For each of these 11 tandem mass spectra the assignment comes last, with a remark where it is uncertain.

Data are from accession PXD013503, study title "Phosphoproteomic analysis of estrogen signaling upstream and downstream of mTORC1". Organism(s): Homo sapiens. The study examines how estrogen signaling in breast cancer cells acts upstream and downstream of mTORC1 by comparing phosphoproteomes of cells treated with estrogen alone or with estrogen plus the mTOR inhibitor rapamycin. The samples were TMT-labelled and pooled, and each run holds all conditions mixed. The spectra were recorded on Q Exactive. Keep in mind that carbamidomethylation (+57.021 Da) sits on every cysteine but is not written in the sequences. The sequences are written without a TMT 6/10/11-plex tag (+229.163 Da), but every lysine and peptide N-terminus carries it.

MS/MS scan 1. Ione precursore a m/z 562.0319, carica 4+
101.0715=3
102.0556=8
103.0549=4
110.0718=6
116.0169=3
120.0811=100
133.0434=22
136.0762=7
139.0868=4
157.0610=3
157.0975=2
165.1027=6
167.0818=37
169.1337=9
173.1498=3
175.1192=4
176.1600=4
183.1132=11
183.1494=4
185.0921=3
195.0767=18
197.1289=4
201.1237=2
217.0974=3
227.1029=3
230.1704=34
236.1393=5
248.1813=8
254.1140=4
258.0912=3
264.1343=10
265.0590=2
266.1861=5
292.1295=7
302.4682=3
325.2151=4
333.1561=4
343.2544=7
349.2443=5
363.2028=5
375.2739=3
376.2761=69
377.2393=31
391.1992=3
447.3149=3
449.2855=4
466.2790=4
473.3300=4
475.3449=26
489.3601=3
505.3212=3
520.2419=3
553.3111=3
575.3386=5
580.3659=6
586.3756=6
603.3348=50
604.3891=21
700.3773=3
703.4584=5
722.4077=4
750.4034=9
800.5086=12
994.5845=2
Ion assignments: 102.0556: Imm-E, 120.0811: Imm-F, 133.0434: Imm-C(cam), 157.0975: internal PS-CO, 167.0818: internal PS-H2O, 169.1337: internal PV-CO, 185.0921: internal PS, 197.1289: internal PV, 227.1029: internal PE, 230.1704: whole tag, 265.0590: internal S[Phospho]P, 349.2443: a1, 376.2761: y1, 377.2393: b1, 449.2855: y6(2+), 475.3449: y2, 575.3386: a3, 586.3756: y3-H2O, 603.3348: b3, 604.3891: y3, 703.4584: y4, 722.4077: a4, 750.4034: b4, 800.5086: y5
Putative IDs:
1) FPEFCSS[Phospho]PSPPVEVK - tentative
2) FPEFCSSPS[Phospho]PPVEVK - doubtful
3) FPEFCS[Phospho]SPSPPVEVK - doubtful

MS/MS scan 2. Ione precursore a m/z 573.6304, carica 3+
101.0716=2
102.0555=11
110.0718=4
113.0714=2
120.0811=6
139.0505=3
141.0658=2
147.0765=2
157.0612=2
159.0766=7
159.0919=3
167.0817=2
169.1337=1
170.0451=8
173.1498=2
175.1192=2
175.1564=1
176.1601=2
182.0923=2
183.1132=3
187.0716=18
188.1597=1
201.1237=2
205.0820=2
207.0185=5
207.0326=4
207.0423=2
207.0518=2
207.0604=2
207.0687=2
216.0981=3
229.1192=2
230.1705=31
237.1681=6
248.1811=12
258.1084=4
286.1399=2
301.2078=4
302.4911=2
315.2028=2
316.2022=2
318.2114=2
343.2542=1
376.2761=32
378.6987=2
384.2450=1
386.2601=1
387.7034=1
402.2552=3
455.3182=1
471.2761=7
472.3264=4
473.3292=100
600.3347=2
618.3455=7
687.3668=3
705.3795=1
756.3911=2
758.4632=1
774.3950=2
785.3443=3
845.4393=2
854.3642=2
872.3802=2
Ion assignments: 102.0555: Imm-E, 120.0811: Imm-F, 141.0658: internal SA-H2O, 159.0766: internal SA, 187.0716: internal GE, 201.1237: internal EV-CO, 216.0981: internal SAG, 229.1192: internal EV, 230.1705: whole tag, 237.1681: y2(2+), 258.1084: internal AGE, 286.1399: internal GEV, 301.2078: b1, 376.2761: y1, 384.2450: b2-H2O, 402.2552: b2, 455.3182: y2-H2O, 471.2761: b3-H3PO4, 473.3292: y2, 618.3455: b4-H3PO4, 705.3795: b5-H3PO4, 758.4632: y5, 785.3443: b5-H2O, 872.3802: b6-H2O
Putative IDs:
1) ATS[Phospho]FSSAGEVPK - fairly confident
2) AT[Phospho]SFSSAGEVPK - doubtful
3) ATSFS[Phospho]SAGEVPK - doubtful

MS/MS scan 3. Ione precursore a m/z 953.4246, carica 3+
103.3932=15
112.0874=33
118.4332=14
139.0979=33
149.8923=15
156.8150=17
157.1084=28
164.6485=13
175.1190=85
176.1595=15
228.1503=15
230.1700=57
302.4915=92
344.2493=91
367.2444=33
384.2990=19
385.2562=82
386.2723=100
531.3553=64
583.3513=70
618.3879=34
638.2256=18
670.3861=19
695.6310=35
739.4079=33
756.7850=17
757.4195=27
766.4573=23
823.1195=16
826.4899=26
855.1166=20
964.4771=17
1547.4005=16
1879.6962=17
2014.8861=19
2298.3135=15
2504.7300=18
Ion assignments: no assignments
Putative IDs: not identified

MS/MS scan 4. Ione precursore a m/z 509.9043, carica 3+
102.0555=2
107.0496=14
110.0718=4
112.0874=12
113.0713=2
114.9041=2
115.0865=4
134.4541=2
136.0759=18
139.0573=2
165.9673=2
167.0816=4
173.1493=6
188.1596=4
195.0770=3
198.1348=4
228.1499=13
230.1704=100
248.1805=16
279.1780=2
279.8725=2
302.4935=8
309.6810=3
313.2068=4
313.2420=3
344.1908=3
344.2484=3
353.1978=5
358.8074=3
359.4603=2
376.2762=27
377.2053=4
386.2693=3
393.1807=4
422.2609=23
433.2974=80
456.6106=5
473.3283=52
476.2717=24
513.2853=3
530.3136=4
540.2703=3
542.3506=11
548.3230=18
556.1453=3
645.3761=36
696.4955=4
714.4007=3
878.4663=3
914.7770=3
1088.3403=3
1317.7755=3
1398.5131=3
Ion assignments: 112.0874: Imm-R-NH3, 136.0759: Imm-Y, 228.1499: b2-H3PO4(2+), 230.1704: whole tag, 309.6810: b3-H3PO4(2+), 376.2762: y1, 386.2693: b1, 393.1807: b4-H3PO4(2+), 433.2974: y2, 530.3136: y3-H2O, 548.3230: y3, 645.3761: y4, 714.4007: y5-H3PO4
Putative IDs:
1) RS[Phospho]YS[Phospho]PDGK - fairly confident

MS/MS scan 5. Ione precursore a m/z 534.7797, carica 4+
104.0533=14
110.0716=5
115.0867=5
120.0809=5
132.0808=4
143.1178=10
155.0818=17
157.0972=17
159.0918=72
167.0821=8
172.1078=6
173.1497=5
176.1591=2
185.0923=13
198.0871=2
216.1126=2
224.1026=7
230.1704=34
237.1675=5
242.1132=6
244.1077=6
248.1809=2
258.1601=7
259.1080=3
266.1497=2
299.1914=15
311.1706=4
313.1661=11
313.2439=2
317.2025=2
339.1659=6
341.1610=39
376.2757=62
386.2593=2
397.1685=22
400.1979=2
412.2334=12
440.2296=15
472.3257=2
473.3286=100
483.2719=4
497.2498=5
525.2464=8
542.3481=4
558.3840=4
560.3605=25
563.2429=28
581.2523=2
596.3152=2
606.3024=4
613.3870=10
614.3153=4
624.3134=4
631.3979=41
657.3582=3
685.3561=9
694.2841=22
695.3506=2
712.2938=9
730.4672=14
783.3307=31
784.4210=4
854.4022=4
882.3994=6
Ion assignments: 104.0533: Imm-M, 155.0818: internal PG, 157.0972: internal PS-CO, 159.0918: Imm-W, 167.0821: internal PS-H2O, 185.0923: internal PS, 216.1126: internal GW-CO, 224.1026: internal SPG-H2O, 230.1704: whole tag, 237.1675: y2(2+), 242.1132: internal SPG, 244.1077: internal GW, 339.1659: internal PSPG, 341.1610: internal PGW, 376.2757: y1, 397.1685: b1, 440.2296: internal PGWV, 473.3286: y2, 483.2719: b3-H3PO4, 525.2464: internal PSPGW, 542.3481: y3-H2O, 560.3605: y3, 563.2429: b3-H2O, 581.2523: b3, 613.3870: y4-H2O, 614.3153: b4-H3PO4, 624.3134: internal PSPGWV, 631.3979: y4, 685.3561: b5-H3PO4, 694.2841: b4-H2O, 712.2938: b4, 730.4672: y5, 783.3307: b5, 784.4210: b6-H3PO4, 854.4022: a6, 882.3994: b6
Putative IDs:
1) S[Phospho]PSMAVPSPGWVASPK - confident

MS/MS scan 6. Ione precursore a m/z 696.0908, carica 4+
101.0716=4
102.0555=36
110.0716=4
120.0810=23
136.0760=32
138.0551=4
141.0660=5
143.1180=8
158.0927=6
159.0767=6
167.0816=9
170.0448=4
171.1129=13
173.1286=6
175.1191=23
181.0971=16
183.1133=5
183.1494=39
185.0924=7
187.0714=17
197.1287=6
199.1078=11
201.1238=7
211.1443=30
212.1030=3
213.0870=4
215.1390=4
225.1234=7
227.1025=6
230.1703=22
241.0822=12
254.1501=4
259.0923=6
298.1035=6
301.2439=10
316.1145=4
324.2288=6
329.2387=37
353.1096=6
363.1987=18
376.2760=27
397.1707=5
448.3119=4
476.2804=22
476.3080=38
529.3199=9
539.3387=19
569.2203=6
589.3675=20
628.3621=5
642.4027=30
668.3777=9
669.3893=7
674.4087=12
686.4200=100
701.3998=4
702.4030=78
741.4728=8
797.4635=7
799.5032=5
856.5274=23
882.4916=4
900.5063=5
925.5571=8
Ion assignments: 102.0555: Imm-E, 120.0810: Imm-F, 143.1180: internal LG-CO, 158.0927: y1-NH3, 159.0767: internal EG-CO, 171.1129: internal LG, 173.1286: internal LS-CO, 175.1191: y1, 181.0971: internal PT-H2O, 183.1133: internal LS-H2O, 183.1494: internal LP-CO, 187.0714: internal EG, 199.1078: internal PT, 201.1238: internal LS, 211.1443: internal LP, 227.1025: internal PE, 230.1703: whole tag, 241.0822: internal EE-H2O, 259.0923: internal EE, 298.1035: internal EGE-H2O, 301.2439: a1, 316.1145: internal EGE, 324.2288: internal LPL, 329.2387: b1, 363.1987: y3, 448.3119: a2, 476.2804: y4, 476.3080: b2, 589.3675: y5, 669.3893: y6-NH3, 674.4087: a4, 686.4200: y6, 702.4030: b4, 799.5032: y7, 856.5274: y8, 882.4916: b6-H2O, 900.5063: b6
Putative IDs:
1) VFPEPTES[Phospho]GDEGEELGLPLLSTR - fairly confident
2) VFPEPT[Phospho]ESGDEGEELGLPLLSTR - doubtful

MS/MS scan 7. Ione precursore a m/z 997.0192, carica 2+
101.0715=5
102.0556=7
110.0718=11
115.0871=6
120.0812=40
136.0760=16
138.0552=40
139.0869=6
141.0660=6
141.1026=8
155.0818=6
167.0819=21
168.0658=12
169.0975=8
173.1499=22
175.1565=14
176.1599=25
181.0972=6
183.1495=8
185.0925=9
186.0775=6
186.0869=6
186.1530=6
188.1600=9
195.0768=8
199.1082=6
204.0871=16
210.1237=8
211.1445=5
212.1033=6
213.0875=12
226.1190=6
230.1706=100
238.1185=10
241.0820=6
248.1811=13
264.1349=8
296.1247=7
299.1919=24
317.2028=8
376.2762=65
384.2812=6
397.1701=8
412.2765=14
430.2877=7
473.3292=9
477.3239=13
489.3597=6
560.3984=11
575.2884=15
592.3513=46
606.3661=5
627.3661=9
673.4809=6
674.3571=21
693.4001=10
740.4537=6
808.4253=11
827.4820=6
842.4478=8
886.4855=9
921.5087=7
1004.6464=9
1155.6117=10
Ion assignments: 102.0556: Imm-E, 120.0812: Imm-F, 230.1706: whole tag, 376.2762: y1, 397.1701: b1, 412.2765: b2-H3PO4, 592.3513: y3, 627.3661: b4-H3PO4, 740.4537: b5-H3PO4, 808.4253: y5, 827.4820: b6-H3PO4, 921.5087: y6, 1155.6117: y8
Putative IDs:
1) S[Phospho]LTNLSFLTDSEK - leaning
2) SLT[Phospho]NLSFLTDSEK - doubtful

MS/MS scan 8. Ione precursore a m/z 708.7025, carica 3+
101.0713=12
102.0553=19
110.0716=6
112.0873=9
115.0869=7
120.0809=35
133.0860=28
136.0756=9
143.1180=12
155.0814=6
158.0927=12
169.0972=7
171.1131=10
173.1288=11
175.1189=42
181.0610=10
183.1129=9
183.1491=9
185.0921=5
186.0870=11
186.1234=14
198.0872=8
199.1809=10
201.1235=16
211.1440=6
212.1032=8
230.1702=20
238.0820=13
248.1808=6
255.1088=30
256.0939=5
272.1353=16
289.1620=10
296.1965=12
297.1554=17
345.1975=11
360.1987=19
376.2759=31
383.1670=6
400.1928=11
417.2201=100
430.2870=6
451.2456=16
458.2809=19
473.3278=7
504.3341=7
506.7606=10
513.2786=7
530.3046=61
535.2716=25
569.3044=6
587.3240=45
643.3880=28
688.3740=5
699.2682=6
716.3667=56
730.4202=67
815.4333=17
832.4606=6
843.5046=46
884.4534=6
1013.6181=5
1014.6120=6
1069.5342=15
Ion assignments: 101.0713: Imm-Q, 102.0553: Imm-E, 112.0873: Imm-R-NH3, 143.1180: internal GL-CO, 158.0927: y1-NH3, 171.1131: internal GL, 173.1288: internal LS-CO, 175.1189: y1, 183.1129: internal LS-H2O, 186.0870: internal QG, 201.1235: internal LS, 230.1702: whole tag, 272.1353: y2-NH3, 289.1620: y2, 345.1975: b1, 360.1987: y3, 400.1928: y4-NH3, 417.2201: y4, 430.2870: a2, 458.2809: b2, 513.2786: y5-NH3, 530.3046: y5, 587.3240: b3, 643.3880: y6, 688.3740: a4, 716.3667: b4, 730.4202: y7, 815.4333: b5, 843.5046: y8, 884.4534: b6-H3PO4, 1013.6181: y10, 1014.6120: y10 M+1, 1069.5342: b8-H3PO4
Putative IDs:
1) DIEEVS[Phospho]QGLLSLLGANR with an M+1 precursor - confident

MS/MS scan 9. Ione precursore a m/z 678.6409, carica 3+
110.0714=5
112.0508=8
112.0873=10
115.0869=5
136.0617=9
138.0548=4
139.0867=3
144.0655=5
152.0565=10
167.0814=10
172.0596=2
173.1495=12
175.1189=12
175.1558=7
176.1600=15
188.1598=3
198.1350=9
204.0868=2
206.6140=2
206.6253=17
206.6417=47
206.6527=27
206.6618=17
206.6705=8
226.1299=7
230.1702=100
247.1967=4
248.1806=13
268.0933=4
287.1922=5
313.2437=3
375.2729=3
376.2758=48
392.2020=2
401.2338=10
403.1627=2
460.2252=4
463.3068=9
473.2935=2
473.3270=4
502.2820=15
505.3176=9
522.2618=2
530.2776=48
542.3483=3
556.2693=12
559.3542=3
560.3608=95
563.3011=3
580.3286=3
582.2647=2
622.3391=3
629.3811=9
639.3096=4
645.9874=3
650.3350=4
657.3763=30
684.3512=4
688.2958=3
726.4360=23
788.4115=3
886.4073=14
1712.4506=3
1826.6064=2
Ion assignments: no assignments
Putative IDs: unknown

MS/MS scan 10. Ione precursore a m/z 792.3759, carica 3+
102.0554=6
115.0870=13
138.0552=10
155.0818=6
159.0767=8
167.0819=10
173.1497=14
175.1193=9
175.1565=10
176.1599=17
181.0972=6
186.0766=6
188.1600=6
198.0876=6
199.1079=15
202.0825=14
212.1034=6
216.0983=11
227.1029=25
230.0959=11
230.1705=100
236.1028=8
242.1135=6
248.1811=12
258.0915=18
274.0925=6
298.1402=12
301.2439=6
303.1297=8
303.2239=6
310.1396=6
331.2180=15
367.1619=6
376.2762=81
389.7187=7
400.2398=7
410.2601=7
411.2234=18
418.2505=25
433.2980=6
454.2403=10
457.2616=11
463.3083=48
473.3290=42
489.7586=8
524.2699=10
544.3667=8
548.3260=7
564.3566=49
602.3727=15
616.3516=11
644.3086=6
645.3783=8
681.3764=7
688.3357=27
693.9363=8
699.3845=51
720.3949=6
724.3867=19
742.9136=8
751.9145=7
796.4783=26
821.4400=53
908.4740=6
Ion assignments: no assignments
Putative IDs: no confident match

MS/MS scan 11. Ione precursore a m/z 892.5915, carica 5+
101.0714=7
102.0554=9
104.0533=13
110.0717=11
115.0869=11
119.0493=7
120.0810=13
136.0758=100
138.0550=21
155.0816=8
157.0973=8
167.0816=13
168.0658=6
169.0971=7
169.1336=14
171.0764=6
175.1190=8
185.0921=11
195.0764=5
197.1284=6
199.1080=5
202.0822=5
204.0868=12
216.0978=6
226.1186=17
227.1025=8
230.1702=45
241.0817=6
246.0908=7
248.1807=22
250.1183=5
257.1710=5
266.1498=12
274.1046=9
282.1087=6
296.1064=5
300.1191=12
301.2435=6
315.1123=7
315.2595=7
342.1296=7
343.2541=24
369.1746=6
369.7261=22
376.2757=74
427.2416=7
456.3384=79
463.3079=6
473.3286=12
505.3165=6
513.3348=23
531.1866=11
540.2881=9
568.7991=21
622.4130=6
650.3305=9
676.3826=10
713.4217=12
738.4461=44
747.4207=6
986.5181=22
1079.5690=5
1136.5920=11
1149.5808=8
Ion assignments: no assignments
Putative IDs: unidentified